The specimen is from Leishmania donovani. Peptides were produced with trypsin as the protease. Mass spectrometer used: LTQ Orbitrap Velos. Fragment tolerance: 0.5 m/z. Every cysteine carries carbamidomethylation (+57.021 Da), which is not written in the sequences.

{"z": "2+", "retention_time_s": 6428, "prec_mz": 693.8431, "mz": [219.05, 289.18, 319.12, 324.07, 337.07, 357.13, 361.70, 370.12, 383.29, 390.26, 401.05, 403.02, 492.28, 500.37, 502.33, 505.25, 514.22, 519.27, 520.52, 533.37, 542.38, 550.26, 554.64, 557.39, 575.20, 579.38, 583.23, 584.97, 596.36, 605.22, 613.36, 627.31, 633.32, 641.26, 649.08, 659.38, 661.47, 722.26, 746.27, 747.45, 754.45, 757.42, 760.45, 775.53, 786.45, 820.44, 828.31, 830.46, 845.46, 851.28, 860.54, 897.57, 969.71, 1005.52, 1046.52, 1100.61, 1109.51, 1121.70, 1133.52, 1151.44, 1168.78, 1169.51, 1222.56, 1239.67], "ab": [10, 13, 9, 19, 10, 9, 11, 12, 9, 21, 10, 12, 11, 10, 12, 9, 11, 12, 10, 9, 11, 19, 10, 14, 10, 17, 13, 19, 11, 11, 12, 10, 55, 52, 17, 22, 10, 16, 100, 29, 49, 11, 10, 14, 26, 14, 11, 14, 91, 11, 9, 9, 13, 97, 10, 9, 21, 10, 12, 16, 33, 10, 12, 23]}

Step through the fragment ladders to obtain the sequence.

Precursor at m/z 693.8431 and 2+, hence neutral mass 1385.672 Da.

y ladder, starting at 19.018 for water plus a proton, read from the C-terminus:
y 289.18: +270.16 = a gap that may be N + R (this step gives no order)
y 390.26: +101.08 = T
y 519.27: +129.01 = E
y 633.32: +114.05 = N
y 746.27: +112.95 = L/I
y 845.46: +99.19 = V
y 1005.52: +160.06 = C(+57.02)
y 1168.78: +163.26 = Y
y 1239.67: +70.89 = A
How far from the last y ion to MH+? 147.01 = F

Stepping through the b ions from the N-terminus, beginning from a proton (1.007):
b2 219.05: +218.04 = a gap that may be A + F, or A + M(+15.99), or M + S (this step gives no order)
b 641.26: +422.21 = unidentified residues
b 754.45: +113.19 = L/I
b 1169.51: +415.06 = unidentified residues
Subtract the last b ion from the whole peptide (MH+, less water): 199.16 = a gap that may be A + K/Q (this step gives no order)

The complement of y 289.18 lies 71.00 from b 1169.51: A

What the steps support is FAYCVLNETA[199.16 Da]; they leave the rest open. L stands for leucine or isoleucine, which have the same mass.

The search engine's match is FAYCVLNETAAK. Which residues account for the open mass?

AK weighs 199.132, for the gap of 199.16.
The whole peptide comes to 1385.665 Da, against 1385.672 measured.

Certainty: high, 99%
Identified fragments:
mz,ion
219.05,b2
289.18,y3
390.26,y4
514.22,a4
519.27,y5
584.97,y10 2+
613.36,a5
633.32,y6
641.26,b5
746.27,y7
747.45,y7 iso1
754.45,b6
845.46,y8
1005.52,y9
1168.78,y10
1169.51,b10
1222.56,b11-H2O or y11-NH3
1239.67,y11